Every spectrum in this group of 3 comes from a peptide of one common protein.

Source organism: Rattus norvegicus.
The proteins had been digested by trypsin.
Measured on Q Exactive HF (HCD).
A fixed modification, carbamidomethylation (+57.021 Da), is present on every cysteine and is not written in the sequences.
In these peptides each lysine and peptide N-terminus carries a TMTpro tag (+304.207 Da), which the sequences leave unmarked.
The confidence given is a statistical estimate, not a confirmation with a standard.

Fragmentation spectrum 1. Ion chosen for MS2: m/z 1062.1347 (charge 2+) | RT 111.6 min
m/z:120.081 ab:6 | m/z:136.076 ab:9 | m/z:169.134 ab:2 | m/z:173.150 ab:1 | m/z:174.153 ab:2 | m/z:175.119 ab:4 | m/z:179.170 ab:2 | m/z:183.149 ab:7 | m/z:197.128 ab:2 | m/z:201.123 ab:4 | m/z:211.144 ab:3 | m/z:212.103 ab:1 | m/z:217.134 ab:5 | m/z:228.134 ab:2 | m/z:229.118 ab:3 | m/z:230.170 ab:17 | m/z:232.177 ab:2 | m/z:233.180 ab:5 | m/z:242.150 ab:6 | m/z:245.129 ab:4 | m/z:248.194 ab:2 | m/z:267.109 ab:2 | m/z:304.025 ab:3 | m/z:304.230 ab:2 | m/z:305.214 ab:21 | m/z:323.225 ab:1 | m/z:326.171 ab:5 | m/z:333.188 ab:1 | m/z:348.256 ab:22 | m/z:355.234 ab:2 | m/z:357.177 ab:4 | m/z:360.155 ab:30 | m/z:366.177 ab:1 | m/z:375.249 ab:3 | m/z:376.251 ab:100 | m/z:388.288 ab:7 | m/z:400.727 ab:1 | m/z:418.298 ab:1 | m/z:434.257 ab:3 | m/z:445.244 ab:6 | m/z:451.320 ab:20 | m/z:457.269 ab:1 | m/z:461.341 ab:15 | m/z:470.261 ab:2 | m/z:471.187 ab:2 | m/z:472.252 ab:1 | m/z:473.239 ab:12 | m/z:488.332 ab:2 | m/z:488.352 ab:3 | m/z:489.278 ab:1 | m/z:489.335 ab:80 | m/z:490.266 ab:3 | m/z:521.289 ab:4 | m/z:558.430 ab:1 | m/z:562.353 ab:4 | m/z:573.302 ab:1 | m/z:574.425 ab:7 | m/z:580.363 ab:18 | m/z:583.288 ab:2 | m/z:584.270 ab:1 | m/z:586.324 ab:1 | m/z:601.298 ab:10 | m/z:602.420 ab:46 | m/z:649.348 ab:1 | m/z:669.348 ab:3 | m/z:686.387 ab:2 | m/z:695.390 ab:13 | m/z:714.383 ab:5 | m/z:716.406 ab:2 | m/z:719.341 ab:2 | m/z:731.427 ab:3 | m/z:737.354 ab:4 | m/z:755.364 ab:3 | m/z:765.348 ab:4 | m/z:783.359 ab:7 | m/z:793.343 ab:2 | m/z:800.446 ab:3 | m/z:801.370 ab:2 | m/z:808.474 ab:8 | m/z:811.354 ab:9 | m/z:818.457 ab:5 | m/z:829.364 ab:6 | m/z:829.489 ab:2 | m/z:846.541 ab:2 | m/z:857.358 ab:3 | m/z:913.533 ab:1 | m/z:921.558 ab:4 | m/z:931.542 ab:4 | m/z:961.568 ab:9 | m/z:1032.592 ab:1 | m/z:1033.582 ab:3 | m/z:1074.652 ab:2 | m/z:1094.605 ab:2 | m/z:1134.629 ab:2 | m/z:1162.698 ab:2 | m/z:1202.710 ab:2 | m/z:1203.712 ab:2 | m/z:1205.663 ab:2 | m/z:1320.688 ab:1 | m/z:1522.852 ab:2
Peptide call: AILPFDIQIIDEK - very strong, 99%
Fragment ions: 451.320 (y1), 580.363 (y2), 695.390 (y3), 808.474 (y4), 921.558 (y5), 1162.698 (y7), 376.251 (b1), 489.335 (b2), 602.420 (b3), 846.541 (b5), 961.568 (b6), 1074.652 (b7), 1202.710 (b8), 562.353 (y2-H2O), 1032.592 (y6-NH3), 348.256 (a1), 461.341 (a2), 574.425 (a3), 183.149 (int LP-CO), 201.123 (int DI-CO), 211.144 (int LP), 217.134 (int PF-CO), 229.118 (int DI), 242.150 (int IQ), 245.129 (int PF), 355.234 (int IQI), 357.177 (int DIQ), 360.155 (int PFD), 470.261 (int DIQI), 473.239 (int LPFD), 601.298 (int PFDIQ), 714.383 (int PFDIQI), 120.081 (F immonium), 305.214 (tag ion), 1203.712 (b8 isotope)

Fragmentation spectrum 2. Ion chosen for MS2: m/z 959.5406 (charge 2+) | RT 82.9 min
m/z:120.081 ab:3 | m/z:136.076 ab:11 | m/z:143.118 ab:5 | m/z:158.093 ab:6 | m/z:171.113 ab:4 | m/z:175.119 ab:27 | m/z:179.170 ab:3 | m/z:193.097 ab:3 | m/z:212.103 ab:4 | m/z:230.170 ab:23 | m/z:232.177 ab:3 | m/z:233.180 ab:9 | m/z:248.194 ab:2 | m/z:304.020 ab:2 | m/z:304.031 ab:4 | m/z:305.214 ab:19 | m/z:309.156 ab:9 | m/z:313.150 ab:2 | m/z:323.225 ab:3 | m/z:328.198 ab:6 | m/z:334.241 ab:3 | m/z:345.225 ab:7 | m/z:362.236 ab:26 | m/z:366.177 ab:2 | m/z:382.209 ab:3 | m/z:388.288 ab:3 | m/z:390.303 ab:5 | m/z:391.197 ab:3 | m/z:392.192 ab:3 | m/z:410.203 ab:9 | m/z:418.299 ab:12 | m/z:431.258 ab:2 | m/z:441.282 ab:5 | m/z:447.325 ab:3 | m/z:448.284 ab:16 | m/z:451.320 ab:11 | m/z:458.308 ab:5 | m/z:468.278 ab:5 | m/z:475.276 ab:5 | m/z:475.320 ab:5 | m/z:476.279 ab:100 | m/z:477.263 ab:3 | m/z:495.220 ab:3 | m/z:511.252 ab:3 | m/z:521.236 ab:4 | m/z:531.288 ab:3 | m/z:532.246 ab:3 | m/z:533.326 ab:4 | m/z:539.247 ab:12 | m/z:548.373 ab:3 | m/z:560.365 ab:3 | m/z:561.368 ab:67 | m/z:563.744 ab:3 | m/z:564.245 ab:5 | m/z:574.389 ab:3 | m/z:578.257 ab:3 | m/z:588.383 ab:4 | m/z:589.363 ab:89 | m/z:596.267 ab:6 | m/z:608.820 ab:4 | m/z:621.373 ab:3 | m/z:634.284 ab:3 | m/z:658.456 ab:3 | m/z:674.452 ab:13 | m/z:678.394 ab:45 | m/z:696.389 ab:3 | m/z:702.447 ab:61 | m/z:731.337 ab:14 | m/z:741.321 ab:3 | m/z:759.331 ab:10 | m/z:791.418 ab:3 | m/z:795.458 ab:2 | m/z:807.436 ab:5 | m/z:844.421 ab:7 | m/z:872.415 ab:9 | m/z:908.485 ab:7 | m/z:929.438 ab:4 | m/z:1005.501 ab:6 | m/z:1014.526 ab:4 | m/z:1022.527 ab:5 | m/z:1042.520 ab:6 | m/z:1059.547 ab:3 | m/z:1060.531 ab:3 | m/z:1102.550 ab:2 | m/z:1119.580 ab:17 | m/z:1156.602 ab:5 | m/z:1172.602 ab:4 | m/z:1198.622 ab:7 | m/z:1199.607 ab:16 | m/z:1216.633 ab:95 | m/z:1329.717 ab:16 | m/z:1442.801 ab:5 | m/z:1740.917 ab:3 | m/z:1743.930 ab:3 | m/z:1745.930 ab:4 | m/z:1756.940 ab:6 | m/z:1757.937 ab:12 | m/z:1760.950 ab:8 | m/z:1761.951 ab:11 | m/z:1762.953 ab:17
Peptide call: GNILPPNTEGYIGIR - very strong, 99%
Fragment ions: 175.119 (y1), 345.225 (y3), 458.308 (y4), 621.373 (y5), 678.394 (y6), 807.436 (y7), 908.485 (y8), 1022.527 (y9), 1119.580 (y10), 1216.633 (y11), 608.820 (y11^2+), 1329.717 (y12), 1442.801 (y13), 362.236 (b1), 476.279 (b2), 589.363 (b3), 702.447 (b4), 158.093 (y1-NH3), 328.198 (y3-NH3), 441.282 (y4-NH3), 1005.501 (y9-NH3), 1102.550 (y10-NH3), 1198.622 (y11-H2O), 1199.607 (y11-NH3), 334.241 (a1), 448.284 (a2), 561.368 (a3), 674.452 (a4), 143.118 (int IG-CO), 171.113 (int IG), 212.103 (int PN), 309.156 (int PPN), 313.150 (int PNT), 391.197 (int GYIG), 410.203 (int PPNT), 539.247 (int PPNTE), 596.267 (int PPNTEG), 136.076 (Y immonium), 305.214 (tag ion)

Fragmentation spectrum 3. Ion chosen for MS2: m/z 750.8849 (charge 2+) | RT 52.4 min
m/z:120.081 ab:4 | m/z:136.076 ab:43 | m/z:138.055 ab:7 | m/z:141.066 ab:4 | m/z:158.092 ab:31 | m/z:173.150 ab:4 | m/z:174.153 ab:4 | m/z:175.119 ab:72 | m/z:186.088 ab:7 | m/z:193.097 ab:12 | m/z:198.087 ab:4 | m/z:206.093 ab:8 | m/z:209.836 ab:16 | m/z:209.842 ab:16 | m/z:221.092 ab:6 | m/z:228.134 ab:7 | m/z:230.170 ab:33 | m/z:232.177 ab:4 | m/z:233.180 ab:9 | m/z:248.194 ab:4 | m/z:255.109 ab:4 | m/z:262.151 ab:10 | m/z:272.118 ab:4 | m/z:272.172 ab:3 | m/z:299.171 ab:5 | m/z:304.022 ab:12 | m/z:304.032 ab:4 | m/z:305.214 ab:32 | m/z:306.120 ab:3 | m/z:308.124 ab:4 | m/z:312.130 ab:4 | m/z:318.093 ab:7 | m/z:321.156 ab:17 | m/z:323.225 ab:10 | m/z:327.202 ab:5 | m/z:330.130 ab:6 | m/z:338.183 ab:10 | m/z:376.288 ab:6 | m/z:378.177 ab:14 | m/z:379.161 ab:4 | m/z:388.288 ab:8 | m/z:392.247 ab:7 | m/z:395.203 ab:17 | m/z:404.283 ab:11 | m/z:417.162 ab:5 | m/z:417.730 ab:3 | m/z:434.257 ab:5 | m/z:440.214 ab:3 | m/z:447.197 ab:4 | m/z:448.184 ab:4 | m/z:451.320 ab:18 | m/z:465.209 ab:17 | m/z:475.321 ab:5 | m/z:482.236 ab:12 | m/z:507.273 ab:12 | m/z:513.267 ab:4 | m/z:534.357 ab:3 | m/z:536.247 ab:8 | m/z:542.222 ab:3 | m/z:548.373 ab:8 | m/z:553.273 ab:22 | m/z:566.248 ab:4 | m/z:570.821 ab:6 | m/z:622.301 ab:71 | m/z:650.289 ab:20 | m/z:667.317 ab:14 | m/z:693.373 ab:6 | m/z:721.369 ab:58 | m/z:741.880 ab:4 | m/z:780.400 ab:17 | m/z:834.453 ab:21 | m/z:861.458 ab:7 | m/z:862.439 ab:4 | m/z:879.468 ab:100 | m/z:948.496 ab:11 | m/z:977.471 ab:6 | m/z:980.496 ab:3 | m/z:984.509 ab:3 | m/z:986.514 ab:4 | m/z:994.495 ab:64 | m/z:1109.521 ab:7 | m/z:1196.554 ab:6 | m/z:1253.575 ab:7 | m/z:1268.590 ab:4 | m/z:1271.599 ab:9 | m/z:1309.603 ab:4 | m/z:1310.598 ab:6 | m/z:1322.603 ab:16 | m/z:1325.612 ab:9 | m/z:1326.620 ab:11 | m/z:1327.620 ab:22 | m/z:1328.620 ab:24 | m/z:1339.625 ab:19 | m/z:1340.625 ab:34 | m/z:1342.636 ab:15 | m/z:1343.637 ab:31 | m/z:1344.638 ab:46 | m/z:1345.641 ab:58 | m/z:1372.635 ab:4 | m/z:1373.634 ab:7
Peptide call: SDDVINASGYR - very strong, 99%
Fragment ions: 175.119 (y1), 338.183 (y2), 395.203 (y3), 482.236 (y4), 553.273 (y5), 667.317 (y6), 780.400 (y7), 879.468 (y8), 994.495 (y9), 1109.521 (y10), 392.247 (b1), 507.273 (b2), 622.301 (b3), 721.369 (b4), 834.453 (b5), 948.496 (b6), 158.092 (y1-NH3), 321.156 (y2-NH3), 378.177 (y3-NH3), 465.209 (y4-NH3), 536.247 (y5-NH3), 650.289 (y6-NH3), 861.458 (y8-H2O), 862.439 (y8-NH3), 977.471 (y9-NH3), 693.373 (a4), 741.880 (parent-H2O^2+), 186.088 (int NA), 193.097 (int GY-CO), 221.092 (int GY), 228.134 (int IN), 299.171 (int INA), 308.124 (int SGY), 327.202 (int VIN), 330.130 (int DDV), 379.161 (int ASGY), 136.076 (Y immonium), 305.214 (tag ion)

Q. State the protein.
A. medium-chain acyl-CoA ligase (Acsm1, A0A0G2K125).

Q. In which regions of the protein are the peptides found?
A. AILPFDIQIIDEK (472-484), GNILPPNTEGYIGIR (485-499), SDDVINASGYR (548-558).

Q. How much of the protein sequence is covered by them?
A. 39 of its 652 residues (6%).